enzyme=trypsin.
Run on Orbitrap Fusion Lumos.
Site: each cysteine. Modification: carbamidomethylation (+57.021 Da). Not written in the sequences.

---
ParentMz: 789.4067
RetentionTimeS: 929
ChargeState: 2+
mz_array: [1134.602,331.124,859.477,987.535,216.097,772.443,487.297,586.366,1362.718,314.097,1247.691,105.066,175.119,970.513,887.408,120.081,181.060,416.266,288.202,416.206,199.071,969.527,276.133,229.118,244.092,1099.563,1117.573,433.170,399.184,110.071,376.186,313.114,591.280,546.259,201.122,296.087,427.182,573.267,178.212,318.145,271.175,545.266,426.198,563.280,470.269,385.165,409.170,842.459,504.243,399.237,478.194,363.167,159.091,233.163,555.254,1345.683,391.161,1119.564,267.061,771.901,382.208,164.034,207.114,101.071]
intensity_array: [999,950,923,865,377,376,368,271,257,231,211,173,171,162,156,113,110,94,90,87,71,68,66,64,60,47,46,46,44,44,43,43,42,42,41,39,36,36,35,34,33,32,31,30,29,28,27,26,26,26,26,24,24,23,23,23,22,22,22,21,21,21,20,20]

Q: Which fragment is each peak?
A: 101.071 -> immonium Q, 120.081 -> immonium F, 159.091 -> immonium W, 175.119 -> y1, 199.071 -> b2-NH3, 201.122 -> internal DL-CO, 216.097 -> b2, 229.118 -> internal DL, 244.092 -> internal QD, 271.175 -> y2-NH3, 276.133 -> internal FQ, 288.202 -> y2, 313.114 -> b3-H2O, 314.097 -> b3-NH3, 331.124 -> b3, 363.167 -> internal FQS, 376.186 -> internal DLF, 399.237 -> y3-NH3, 426.198 -> b4-H2O, 427.182 -> b4-NH3, 470.269 -> y4-NH3, 487.297 -> y4, 504.243 -> internal QDLF, 563.280 -> a5, 573.267 -> b5-H2O, 586.366 -> y5, 591.280 -> b5, 772.443 -> y6, 859.477 -> y7, 969.527 -> y8-H2O, 970.513 -> y8-NH3, 987.535 -> y8, 1117.573 -> y9-NH3, 1134.602 -> y9, 1247.691 -> y10, 1345.683 -> y11-NH3, 1362.718 -> y11

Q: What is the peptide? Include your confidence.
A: SQDLFQSWVAQLR 99%

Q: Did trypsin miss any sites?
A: None present.

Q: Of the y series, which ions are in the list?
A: y1, y2, y4, y5, y6, y7, y8, y9, y10 and y11.